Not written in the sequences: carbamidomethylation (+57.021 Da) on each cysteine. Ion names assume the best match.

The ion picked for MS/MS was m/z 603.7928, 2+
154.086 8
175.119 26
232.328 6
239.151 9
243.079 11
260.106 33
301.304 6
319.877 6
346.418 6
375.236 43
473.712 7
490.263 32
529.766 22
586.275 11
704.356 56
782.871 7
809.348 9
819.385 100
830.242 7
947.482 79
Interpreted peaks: 175.119 = y1 +R | 375.236 = y3 +LS | 490.263 = y4 +D | 704.356 = y6 +VD | 819.385 = y7 +D | 947.482 = y8 +K | 260.106 = b2 +MQ | 529.766 = y9-NH3 2+ | 243.079 = b2-NH3
Best candidate: MQKDVDDLSR (prob. 99%)
Elemental formula: C48H83N15O19S | Precursor mass error: +0.0 ppm | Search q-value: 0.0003 | Neutral mass: 1205.571 Da

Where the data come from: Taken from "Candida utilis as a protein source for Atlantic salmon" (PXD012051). This one is from Salmo salar. The sample: material: blood plasma. The digest was prepared with trypsin. The data come from Q Exactive.